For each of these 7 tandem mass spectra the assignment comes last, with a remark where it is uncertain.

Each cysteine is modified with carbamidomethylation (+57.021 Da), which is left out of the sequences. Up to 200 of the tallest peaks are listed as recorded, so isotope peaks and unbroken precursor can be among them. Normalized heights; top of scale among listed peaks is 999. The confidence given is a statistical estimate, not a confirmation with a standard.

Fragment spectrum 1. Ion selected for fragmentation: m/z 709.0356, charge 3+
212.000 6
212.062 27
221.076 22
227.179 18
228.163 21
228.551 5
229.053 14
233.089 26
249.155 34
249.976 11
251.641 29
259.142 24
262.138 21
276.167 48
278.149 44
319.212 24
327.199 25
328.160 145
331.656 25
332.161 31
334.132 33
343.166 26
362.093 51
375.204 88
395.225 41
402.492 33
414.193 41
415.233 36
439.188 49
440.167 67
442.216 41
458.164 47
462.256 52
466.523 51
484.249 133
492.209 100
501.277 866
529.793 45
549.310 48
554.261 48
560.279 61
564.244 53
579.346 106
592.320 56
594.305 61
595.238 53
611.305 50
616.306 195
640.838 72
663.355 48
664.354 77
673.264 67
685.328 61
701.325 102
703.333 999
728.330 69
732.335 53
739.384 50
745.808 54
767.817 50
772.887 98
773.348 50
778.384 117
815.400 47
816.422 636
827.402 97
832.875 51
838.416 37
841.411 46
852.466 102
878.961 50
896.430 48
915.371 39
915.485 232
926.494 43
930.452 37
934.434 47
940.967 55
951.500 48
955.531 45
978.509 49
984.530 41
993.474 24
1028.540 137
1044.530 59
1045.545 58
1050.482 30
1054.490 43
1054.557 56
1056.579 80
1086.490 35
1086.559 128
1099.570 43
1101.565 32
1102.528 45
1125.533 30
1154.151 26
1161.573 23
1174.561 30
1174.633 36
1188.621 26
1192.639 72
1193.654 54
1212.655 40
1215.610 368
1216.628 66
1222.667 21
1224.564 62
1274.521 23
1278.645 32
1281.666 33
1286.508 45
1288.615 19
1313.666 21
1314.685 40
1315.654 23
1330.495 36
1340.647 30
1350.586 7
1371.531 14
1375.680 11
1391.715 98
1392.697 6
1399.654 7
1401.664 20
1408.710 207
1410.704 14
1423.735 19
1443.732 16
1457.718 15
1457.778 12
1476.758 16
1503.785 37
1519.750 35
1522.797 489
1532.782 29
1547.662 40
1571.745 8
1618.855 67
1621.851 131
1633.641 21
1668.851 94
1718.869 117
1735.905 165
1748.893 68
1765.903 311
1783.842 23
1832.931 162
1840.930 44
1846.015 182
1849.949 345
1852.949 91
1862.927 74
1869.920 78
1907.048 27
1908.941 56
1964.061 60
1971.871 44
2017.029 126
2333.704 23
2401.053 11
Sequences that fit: none found

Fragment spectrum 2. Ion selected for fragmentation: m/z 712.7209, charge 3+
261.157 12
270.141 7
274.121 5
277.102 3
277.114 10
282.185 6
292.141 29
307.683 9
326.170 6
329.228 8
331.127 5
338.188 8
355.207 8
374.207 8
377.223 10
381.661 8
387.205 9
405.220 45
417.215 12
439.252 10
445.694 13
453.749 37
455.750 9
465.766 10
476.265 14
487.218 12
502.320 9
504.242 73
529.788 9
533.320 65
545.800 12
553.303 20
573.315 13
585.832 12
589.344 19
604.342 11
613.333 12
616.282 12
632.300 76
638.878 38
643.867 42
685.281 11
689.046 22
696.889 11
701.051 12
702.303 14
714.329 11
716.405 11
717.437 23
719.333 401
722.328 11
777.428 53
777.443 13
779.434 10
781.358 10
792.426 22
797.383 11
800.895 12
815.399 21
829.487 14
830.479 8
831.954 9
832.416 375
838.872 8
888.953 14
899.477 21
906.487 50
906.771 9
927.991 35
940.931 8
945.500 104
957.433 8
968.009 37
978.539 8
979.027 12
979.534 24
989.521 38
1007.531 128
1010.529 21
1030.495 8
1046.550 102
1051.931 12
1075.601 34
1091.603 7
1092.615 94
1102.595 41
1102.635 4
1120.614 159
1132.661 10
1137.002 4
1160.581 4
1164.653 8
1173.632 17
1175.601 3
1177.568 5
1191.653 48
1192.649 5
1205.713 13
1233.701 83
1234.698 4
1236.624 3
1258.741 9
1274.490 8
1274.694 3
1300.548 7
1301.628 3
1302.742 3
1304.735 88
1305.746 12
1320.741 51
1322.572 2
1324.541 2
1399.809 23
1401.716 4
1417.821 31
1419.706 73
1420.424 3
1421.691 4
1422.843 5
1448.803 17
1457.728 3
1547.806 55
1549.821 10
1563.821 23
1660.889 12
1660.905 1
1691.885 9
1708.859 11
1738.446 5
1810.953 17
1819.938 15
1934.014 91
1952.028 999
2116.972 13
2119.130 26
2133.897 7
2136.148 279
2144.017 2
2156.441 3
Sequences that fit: unassigned

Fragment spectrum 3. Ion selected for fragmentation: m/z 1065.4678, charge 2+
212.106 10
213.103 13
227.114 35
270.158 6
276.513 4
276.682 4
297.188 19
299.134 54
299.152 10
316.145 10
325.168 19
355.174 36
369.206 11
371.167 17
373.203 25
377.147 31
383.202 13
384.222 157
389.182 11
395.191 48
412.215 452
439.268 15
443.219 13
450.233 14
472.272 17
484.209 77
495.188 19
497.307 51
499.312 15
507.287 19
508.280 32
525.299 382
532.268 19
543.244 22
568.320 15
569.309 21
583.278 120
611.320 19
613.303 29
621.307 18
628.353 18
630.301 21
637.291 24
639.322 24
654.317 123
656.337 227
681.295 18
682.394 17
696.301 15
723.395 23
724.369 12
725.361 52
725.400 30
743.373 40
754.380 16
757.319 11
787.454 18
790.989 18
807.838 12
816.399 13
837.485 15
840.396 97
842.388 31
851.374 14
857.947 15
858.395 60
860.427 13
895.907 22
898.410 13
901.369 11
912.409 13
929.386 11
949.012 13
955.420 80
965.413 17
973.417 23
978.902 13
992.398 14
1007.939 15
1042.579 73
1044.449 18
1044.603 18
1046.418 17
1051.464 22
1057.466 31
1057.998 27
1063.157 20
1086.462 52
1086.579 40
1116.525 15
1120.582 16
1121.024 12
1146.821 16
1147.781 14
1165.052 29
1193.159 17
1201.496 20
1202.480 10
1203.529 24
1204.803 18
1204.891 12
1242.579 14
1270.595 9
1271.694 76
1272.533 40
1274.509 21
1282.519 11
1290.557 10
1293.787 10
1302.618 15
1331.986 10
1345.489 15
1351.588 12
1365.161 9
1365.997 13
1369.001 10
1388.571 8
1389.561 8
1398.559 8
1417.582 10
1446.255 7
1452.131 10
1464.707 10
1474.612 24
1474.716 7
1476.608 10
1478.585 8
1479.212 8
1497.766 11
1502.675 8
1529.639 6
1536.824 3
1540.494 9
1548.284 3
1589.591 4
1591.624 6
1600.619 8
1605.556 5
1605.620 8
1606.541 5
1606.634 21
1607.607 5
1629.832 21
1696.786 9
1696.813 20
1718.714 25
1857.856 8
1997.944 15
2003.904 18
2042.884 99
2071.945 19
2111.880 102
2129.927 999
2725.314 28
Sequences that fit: no reliable match

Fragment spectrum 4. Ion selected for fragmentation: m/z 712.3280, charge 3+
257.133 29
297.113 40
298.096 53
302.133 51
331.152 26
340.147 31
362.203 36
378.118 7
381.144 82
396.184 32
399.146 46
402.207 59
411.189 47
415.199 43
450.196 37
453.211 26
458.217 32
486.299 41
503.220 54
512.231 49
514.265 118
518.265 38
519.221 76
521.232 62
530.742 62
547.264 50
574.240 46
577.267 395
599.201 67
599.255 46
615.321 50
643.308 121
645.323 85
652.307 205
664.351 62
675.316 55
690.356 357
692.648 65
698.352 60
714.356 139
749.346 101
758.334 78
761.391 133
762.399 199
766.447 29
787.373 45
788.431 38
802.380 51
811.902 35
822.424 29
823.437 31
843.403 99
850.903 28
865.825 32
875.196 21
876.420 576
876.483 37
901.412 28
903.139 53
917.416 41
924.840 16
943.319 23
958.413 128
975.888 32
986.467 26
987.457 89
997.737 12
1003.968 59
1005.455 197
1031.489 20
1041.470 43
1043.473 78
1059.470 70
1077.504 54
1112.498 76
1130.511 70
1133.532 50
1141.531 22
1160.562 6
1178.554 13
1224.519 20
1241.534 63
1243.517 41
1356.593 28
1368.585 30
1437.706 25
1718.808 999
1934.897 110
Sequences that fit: not identified

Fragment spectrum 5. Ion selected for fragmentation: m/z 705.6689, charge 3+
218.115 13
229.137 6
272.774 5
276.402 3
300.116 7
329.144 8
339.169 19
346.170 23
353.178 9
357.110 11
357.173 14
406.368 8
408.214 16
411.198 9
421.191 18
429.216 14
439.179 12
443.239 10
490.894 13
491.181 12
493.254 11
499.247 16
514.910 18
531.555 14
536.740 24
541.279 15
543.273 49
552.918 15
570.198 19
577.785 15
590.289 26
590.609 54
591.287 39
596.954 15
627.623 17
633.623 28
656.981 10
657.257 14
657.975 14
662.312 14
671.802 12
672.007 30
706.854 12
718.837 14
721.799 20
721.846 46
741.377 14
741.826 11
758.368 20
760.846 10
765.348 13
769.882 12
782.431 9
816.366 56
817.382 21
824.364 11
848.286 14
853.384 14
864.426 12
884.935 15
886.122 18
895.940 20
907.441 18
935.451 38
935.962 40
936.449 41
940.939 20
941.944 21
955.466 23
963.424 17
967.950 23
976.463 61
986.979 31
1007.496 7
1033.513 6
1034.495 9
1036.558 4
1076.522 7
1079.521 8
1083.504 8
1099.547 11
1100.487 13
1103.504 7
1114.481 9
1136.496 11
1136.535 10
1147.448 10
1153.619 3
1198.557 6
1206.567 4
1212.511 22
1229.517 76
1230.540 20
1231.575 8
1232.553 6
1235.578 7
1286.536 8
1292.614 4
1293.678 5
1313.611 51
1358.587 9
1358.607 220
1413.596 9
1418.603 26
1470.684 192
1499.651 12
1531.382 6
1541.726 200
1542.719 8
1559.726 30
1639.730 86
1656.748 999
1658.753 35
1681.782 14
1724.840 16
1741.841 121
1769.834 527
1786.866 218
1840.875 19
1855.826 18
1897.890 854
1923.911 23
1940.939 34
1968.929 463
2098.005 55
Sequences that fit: no confident match

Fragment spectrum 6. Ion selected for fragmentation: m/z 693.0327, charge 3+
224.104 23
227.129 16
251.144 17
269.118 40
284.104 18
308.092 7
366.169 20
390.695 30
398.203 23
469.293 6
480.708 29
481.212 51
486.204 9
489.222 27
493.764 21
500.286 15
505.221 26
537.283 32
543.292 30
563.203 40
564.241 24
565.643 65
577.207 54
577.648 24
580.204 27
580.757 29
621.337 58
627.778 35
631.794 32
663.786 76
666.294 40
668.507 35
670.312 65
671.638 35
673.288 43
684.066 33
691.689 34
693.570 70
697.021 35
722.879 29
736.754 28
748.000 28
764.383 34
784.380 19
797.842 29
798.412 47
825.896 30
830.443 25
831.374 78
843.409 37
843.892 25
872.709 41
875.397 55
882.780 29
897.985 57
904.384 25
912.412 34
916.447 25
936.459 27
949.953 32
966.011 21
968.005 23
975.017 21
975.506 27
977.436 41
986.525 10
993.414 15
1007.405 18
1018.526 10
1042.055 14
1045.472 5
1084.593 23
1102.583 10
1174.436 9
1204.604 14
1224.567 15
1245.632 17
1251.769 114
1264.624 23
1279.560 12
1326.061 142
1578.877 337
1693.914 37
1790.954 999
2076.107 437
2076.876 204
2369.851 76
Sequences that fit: unidentified

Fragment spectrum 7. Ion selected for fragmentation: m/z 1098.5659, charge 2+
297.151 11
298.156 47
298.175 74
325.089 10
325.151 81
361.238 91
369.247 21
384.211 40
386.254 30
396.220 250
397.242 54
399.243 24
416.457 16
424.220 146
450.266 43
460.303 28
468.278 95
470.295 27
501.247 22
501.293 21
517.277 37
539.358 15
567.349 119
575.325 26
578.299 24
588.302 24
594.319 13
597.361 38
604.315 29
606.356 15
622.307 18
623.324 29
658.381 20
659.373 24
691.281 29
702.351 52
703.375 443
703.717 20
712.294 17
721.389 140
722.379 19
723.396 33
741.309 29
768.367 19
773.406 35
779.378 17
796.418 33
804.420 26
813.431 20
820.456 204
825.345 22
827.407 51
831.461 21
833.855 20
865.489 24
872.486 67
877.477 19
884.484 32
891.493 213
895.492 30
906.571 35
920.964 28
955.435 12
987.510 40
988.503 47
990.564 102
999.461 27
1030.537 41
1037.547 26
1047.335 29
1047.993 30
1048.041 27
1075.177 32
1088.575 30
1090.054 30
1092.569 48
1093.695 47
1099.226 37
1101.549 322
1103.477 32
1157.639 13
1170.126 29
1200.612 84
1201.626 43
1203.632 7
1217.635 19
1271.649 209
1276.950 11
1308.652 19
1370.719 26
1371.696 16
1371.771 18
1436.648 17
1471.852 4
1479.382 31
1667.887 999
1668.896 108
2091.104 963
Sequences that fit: no peptide assigned

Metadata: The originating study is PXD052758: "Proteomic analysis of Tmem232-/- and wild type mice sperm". Source species: Mus musculus. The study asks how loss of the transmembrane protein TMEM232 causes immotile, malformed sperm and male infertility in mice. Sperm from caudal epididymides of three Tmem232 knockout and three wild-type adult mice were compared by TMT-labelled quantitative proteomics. The protease here was trypsin. The peptides were measured on timsTOF Pro. The peak lists were processed by MaxQuant, which moves fragments of known charge to their 1+ m/z.